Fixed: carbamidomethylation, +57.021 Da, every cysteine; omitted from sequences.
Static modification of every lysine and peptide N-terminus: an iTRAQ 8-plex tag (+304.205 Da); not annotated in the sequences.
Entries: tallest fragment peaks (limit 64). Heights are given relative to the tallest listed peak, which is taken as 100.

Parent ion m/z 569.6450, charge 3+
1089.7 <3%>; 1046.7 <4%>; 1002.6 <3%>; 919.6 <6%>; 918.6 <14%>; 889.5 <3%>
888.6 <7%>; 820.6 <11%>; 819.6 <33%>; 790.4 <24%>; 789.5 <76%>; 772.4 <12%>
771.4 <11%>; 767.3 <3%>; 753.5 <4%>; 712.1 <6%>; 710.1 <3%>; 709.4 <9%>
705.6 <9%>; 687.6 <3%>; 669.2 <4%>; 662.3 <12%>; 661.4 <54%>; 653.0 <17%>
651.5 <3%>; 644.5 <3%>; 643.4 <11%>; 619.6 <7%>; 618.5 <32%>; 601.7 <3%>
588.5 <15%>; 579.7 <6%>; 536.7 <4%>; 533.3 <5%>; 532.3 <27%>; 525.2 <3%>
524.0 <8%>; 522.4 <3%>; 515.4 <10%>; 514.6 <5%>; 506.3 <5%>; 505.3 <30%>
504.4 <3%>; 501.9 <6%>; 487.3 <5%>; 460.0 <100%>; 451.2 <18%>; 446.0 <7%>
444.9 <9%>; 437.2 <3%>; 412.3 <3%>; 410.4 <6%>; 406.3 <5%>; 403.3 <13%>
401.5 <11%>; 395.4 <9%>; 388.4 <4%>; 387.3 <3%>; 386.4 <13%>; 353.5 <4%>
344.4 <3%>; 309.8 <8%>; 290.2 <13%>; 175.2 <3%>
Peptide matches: {"TVLSNVQEELDR": "99%"}
Modifications: only the fixed ones
Monoisotopic mass: 1705.9153 Da
Mass error: -1.3 ppm
Share of listed intensity explained: 81%
Bonds covered: 11 of 11
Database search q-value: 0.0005
Precursor neutral mass: 1705.913 Da
Residues whose order the peaks leave open: none
Peak identities: 175.2 is y1 | 290.2 is y2 | 403.3 is y3 | 532.3 is y4 | 661.4 is y5 | 789.5 is y6 | 395.4 is y6(2+) | 888.6 is y7 | 444.9 is y7(2+) | 1002.6 is y8 | 501.9 is y8(2+) | 1089.7 is y9 | 651.5 is y11(2+) | 406.3 is b1 | 505.3 is b2 | 618.5 is b3 | 309.8 is b3(2+) | 705.6 is b4 | 819.6 is b5 | 918.6 is b6 | 460.0 is b6(2+) | 1046.7 is b7 | 524.0 is b7(2+) | 588.5 is b8(2+) | 653.0 is b9(2+) | 709.4 is b10(2+) | 771.4 is y6-H2O | 772.4 is y6-NH3 | 487.3 is b2-H2O | 687.6 is b4-H2O | 506.3 is b2+i | 533.3 is y4+i | 619.6 is b3+i | 662.3 is y5+i | 790.4 is y6+i | 820.6 is b5+i | 889.5 is y7+i | 919.6 is b6+i

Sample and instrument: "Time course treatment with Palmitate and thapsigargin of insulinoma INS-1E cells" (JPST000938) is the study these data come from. Species: Rattus rattus. Conditions of this sample: material: INS-1E insulinoma cells; strain: INS-1E. Enzymatic digestion was performed using trypsin. Peptides were fragmented with CID and the spectra were recorded on LTQ Orbitrap Velos. Expect fragment mass errors of up to 0.5 m/z.